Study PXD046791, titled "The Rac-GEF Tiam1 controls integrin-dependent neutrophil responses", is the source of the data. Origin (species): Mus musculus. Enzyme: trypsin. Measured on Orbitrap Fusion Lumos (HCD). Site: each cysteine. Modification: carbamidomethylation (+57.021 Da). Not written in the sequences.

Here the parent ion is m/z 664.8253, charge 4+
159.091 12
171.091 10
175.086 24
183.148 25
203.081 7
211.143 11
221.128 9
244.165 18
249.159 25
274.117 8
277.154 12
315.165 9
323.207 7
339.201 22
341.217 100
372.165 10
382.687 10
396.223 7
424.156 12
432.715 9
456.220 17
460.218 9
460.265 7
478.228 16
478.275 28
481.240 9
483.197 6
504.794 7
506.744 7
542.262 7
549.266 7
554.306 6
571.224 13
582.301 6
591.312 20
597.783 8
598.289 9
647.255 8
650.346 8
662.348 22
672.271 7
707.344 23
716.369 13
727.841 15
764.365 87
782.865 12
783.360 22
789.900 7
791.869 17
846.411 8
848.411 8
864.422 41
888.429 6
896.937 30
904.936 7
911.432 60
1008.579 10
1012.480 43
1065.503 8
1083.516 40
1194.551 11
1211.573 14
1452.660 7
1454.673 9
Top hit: S(fo)SKYIAWPLQGWQATFGGGDHPPK, speculative; else SS(fo)KYIAWPLQGWQATFGGGDHPPK, speculative; else (fo)-SSKYIAWPLQGWQATFGGGDHPPK, speculative; else SSK(fo)YIAWPLQGWQATFGGGDHPPK, speculative
Neutral mass: 2655.272 Da
Fragment ions for the leading candidate:
ion	m/z
y3	341.217
y8	764.365
y9	911.432
y10	1012.480
b7	864.422
y11	1083.516
y17²⁺	896.937
y4	478.275
YI-CO internal	249.159
PL-CO internal	183.148
y7	707.344
PLQ internal	339.201
y15-NH3²⁺	783.360
y2	244.165
y15²⁺	791.869
y9²⁺	456.220
y14²⁺	727.841
y12	1211.573
Imm-W	159.091
y15-H2O²⁺	782.865
YI internal	277.154
PL internal	211.143
y12-NH3	1194.551
QGW internal	372.165
y8²⁺	382.687
b7²⁺	432.715
y14	1454.673
y17³⁺	598.289
b8²⁺	481.240
y16²⁺	848.411
y12-NH3²⁺	597.783
b7-H2O	846.411
y11-H2O	1065.503
y4-H2O	460.265
y11²⁺	542.262
y3-H2O	323.207
y10²⁺	506.744
PLQG internal	396.223
PLQGW internal	582.301
y17-NH3²⁺	888.429